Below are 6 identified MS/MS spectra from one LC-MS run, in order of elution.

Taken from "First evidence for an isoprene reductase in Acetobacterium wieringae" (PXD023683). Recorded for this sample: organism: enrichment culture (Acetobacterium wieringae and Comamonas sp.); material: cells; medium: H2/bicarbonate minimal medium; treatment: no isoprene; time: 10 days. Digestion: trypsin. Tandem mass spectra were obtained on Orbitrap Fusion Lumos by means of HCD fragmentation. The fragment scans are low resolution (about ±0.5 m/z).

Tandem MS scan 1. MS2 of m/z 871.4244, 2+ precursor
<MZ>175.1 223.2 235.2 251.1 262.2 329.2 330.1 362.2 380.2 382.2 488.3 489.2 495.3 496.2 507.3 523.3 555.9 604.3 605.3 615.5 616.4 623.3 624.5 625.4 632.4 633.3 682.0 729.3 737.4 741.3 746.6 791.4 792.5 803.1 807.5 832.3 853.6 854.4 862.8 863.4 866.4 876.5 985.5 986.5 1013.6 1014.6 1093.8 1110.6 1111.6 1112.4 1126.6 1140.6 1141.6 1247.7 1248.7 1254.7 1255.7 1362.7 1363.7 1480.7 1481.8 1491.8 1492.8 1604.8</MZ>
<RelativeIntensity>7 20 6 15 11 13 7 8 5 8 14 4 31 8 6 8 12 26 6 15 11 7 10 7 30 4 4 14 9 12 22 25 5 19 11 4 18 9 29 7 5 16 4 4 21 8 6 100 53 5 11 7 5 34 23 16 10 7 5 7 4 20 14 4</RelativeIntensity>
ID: HIEDHPHFIQPESR
Confidence in the match: 99%
Runners-up: -
Measured neutral mass: 1740.834 Da
Assigned peaks: 175.1: y1, 223.2: a2, 251.1: b2, 262.2: y2, 362.2: b3-18, 380.2: b3, 488.3: y4, 489.2: y4 13C, 495.3: b4, 496.2: b4 13C, 555.9: y9^2, 604.3: a5, 615.5: y10-18^2, 616.4: y5, 624.5: y10^2, 632.4: b5, 633.3: b5 13C, 682.0: y11^2, 729.3: b6 or y6, 737.4: y12-18^2, 746.6: y12^2, 803.1: y13^2, 862.8: precursor-18^2, 866.4: b7, 876.5: y7, 985.5: a8, 1013.6: y8, 1014.6: y8 13C, 1110.6: y9, 1111.6: y9 13C, 1126.6: b9, 1247.7: y10, 1248.7: y10 13C, 1254.7: b10, 1255.7: b10 13C, 1362.7: y11, 1363.7: y11 13C, 1480.7: b12, 1481.8: b12 13C, 1491.8: y12, 1492.8: y12 13C, 1604.8: y13

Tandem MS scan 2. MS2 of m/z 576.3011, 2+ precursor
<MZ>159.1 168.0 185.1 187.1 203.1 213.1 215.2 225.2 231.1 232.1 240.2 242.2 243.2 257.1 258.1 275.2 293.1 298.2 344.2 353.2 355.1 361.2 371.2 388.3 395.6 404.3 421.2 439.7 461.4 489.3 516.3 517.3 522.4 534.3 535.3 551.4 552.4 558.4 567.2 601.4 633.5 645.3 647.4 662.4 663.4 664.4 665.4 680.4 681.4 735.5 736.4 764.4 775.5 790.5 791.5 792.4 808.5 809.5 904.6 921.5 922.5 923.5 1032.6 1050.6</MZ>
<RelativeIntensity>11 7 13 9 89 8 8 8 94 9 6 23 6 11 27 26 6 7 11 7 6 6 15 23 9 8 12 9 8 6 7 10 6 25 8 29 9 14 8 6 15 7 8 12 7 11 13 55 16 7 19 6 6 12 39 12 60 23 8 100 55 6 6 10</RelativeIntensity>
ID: TELQEYIQK
Confidence in the match: 99%
Runners-up: -
Measured neutral mass: 1150.588 Da
Assigned peaks: 203.1: a2, 213.1: b2-18, 231.1: b2, 257.1: y2-18, 258.1: y2-17, 275.2: y2, 344.2: b3, 371.2: y3-17, 388.3: y3, 461.4: y7^2, 534.3: y4-17, 535.3: y4-17 13C, 551.4: y4, 552.4: y4 13C, 567.2: precursor-18^2, 601.4: b5, 662.4: y5-18, 680.4: y5, 681.4: y5 13C, 736.4: a6, 764.4: b6, 790.5: y6-18, 791.5: y6-17, 792.4: y6-17 13C, 808.5: y6, 809.5: y6 13C, 904.6: y7-17, 921.5: y7, 922.5: y7 13C, 1032.6: y8-18, 1050.6: y8

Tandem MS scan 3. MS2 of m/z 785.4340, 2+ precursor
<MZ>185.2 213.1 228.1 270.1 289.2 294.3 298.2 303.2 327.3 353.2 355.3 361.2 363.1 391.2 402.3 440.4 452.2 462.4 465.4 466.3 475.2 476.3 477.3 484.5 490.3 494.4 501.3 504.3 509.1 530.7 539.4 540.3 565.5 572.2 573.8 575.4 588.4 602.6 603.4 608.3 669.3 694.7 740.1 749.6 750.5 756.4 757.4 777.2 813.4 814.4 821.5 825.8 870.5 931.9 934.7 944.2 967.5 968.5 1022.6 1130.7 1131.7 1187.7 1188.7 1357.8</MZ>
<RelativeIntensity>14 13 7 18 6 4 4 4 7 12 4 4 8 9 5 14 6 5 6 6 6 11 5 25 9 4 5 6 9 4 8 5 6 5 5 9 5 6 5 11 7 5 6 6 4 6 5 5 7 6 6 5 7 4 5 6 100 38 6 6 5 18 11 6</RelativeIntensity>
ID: VLGLGYPGGPAIDAAAK
Confidence in the match: 99%
Runners-up: -
Measured neutral mass: 1568.853 Da
Assigned peaks: 185.2: a2, 213.1: b2, 270.1: b3, 289.2: y3, 355.3: a4, 440.4: b5, 475.2: y5, 484.5: y11^2, 575.4: a6, 588.4: y6, 756.4: y8, 813.4: y9, 870.5: y10, 967.5: y11, 968.5: y11 13C, 1130.7: y12, 1131.7: y12 13C, 1187.7: y13, 1188.7: y13 13C, 1357.8: y15

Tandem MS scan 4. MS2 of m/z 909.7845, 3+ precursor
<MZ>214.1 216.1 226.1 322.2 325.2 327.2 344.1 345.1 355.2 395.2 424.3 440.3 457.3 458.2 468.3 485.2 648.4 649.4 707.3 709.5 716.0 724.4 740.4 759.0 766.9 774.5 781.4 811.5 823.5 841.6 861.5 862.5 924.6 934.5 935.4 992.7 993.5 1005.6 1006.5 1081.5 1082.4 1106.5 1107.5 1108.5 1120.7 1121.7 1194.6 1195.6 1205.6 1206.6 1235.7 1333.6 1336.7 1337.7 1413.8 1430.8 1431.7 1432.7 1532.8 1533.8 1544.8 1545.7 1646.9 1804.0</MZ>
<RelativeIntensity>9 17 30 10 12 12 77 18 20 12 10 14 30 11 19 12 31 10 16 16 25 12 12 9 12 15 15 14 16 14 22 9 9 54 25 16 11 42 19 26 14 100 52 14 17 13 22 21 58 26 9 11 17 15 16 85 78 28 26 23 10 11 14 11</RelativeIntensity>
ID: TNQIPSVALSATNPQVTAGNDYYFR
Confidence in the match: 99%
Runners-up: -
Measured neutral mass: 2726.332 Da
Assigned peaks: 216.1: b2, 322.2: y2, 327.2: b3-17, 344.1: b3, 440.3: b4-17, 457.3: b4, 458.2: b4 13C, 485.2: y3, 648.4: y4, 716.0: y12^2, 740.4: b7, 811.5: b8, 823.5: y14^2, 924.6: b9, 934.5: y7, 935.4: y7 13C, 1005.6: y8, 1006.5: y8 13C, 1106.5: y9, 1107.5: y9 13C, 1194.6: b23-18^2, 1205.6: y10, 1206.6: y10 13C, 1333.6: y11, 1430.8: y12, 1431.7: y12 13C, 1544.8: y13, 1545.7: y13 13C, 1804.0: y16

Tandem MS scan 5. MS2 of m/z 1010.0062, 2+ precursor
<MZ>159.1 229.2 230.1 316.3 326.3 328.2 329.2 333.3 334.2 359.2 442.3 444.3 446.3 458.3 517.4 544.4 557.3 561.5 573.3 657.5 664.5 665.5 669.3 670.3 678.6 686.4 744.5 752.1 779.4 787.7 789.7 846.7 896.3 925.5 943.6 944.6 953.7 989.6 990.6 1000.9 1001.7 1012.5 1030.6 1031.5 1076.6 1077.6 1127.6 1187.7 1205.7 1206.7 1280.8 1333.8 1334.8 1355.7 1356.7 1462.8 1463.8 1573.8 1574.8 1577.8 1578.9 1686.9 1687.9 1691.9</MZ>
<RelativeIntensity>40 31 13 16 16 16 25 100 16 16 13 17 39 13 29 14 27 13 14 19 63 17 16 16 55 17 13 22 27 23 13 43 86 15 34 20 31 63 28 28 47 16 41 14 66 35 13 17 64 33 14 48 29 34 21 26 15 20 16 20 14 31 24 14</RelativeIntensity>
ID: IDVNDEKESPLDFALWK
Confidence in the match: 99%
Runners-up: -
Measured neutral mass: 2017.998 Da
Assigned peaks: 159.1: imm W, 229.2: b2, 316.3: y2-17, 328.2: b3, 333.3: y2, 442.3: b4, 446.3: y3, 517.4: y4, 557.3: b5, 664.5: y5, 665.5: y5 13C, 669.3: b6-17, 678.6: b12^2, 686.4: b6, 752.1: b13^2, 779.4: y6, 787.7: b14^2, 789.7: y13^2, 846.7: y14^2, 896.3: y15^2, 925.5: b8-18, 943.6: b8, 944.6: b8 13C, 953.7: y16^2, 989.6: y8, 990.6: y8 13C, 1000.9: precursor-18^2, 1012.5: b9-18, 1030.6: b9, 1031.5: b9 13C, 1076.6: y9, 1077.6: y9 13C, 1127.6: b10, 1187.7: y10-18, 1205.7: y10, 1206.7: y10 13C, 1333.8: y11, 1334.8: y11 13C, 1355.7: b12, 1356.7: b12 13C, 1462.8: y12, 1463.8: y12 13C, 1573.8: b14, 1574.8: b14 13C, 1577.8: y13, 1578.9: y13 13C, 1686.9: b15, 1687.9: b15 13C, 1691.9: y14

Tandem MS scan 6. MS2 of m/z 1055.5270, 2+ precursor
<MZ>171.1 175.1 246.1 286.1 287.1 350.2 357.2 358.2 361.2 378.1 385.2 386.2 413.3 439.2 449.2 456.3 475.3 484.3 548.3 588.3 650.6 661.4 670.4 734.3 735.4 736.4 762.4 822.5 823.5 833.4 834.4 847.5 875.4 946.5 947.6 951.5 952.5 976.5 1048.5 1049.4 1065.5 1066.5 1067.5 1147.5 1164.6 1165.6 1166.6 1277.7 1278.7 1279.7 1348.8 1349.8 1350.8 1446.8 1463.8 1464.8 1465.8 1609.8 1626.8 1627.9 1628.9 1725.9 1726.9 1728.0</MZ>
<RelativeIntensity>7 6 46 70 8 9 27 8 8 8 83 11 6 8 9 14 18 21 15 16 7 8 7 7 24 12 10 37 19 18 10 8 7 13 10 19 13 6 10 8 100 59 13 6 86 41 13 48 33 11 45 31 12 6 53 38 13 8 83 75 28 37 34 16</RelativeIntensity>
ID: ADVVVYDALVNESFLNDAR
Confidence in the match: 99%
Runners-up: -
Measured neutral mass: 2109.039 Da
Assigned peaks: 175.1: y1, 246.1: y2, 286.1: b3, 357.2: a4, 361.2: y3, 385.2: b4, 386.2: b4 13C, 456.3: a5, 475.3: y4, 484.3: b5, 588.3: y5, 734.3: a7, 735.4: y6, 736.4: y6 13C, 762.4: b7, 822.5: y7, 823.5: y7 13C, 833.4: b8, 834.4: b8 13C, 946.5: b9, 951.5: y8, 952.5: y8 13C, 1048.5: y9-17, 1049.4: y9-17 13C, 1065.5: y9, 1066.5: y9 13C, 1147.5: y10-17, 1164.6: y10, 1165.6: y10 13C, 1277.7: y11, 1278.7: y11 13C, 1348.8: y12, 1349.8: y12 13C, 1446.8: y13-17, 1463.8: y13, 1464.8: y13 13C, 1609.8: y14-17, 1626.8: y14, 1627.9: y14 13C, 1725.9: y15, 1726.9: y15 13C